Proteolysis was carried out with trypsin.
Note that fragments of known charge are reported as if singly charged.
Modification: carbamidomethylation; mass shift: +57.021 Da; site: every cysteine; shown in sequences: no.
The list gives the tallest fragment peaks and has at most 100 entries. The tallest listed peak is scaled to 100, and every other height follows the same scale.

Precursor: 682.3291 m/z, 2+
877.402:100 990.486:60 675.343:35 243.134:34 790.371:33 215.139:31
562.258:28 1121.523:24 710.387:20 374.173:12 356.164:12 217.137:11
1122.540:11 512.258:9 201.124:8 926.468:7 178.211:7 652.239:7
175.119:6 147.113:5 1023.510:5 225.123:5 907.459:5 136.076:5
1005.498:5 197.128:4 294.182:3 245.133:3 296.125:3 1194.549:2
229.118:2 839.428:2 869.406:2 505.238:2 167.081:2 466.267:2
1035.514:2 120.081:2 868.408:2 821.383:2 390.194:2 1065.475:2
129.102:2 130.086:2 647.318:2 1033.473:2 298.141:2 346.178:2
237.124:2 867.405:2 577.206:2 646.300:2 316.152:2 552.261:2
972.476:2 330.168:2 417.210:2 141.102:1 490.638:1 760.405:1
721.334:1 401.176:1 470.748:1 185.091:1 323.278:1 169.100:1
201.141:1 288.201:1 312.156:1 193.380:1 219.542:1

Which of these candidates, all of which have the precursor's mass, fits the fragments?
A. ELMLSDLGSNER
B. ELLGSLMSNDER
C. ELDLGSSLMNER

Answer: A, ELMLSDLGSNER.

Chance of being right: 0.99
Fragment annotation:
- 877.40: y8
- 990.49: y9
- 675.34: y6
- 243.13: b2
- 790.37: y7
- 215.14: a2
- 562.26: y5
- 1121.52: y10
- 374.17: b3
- 356.16: b3-H2O
- 217.14: internal LM-CO
- 201.12: internal LS
- 175.12: y1
- 225.12: b2-H2O
- 245.13: internal LM
- 229.12: internal DL
- 505.24: y4
- 298.14: internal LSD-H2O
- 346.18: a3
- 316.15: internal LSD
- 552.26: y10-H2O^2
- 972.48: y9-H2O
- 401.18: y3-NH3